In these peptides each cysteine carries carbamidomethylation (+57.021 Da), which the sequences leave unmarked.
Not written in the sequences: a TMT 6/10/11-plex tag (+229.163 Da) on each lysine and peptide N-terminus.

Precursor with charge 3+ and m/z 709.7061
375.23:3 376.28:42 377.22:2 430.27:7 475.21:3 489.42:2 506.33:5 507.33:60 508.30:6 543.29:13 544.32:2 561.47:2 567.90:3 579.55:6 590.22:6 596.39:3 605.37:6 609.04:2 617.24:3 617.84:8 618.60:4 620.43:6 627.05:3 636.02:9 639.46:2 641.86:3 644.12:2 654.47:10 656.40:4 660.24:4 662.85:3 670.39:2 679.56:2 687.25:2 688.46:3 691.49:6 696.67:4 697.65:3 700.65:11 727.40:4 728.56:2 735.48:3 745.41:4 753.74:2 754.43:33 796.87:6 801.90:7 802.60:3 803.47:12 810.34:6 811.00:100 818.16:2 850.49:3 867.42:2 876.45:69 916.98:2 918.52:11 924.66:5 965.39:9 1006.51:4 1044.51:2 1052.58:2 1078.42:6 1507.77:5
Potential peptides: {"TVILM(+15.99)DPFDDDLMK": "confident"}
Elemental formula: C89[13C]8H157N17[15N]2O29S2
Explained intensity: 72%
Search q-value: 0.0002
From protein: Long-chain-fatty-acid--CoA ligase 5 (Acsl5, O88813)
Protein positions: 208-221
Peaks accounted for: y(1) at 376.28, y(1) isotope at 377.22, b(2) at 430.27, y(2) at 507.33, b(3) at 543.29, b(3) isotope at 544.32, y(8)++ at 605.37, y(3) at 620.43, y(9)-NH3++ at 654.47, b(4) at 656.40, y(9)++ at 662.85, y(4) at 735.48, b(11)-H2O++ at 745.41, b(11)++ at 754.43, b(12)-H2O++ at 801.90, b(5) at 803.47, b(12)++ at 811.00, y(5) at 850.49, b(13)++ at 876.45, b(6) at 918.52, y(6) at 965.39, b(11) at 1507.77

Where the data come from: Species of origin: Rattus norvegicus. Conditions of this sample: strain: Han Wistar (RjHan:WI); time: 12 weeks on diet; diet: CDAA and CSAA animals mixed in one TMT plex. For digestion, trypsin was used. Recorded with CID fragmentation (instrument: Orbitrap Fusion Lumos). Fragments were measured at unit resolution, so match them within 0.5 m/z.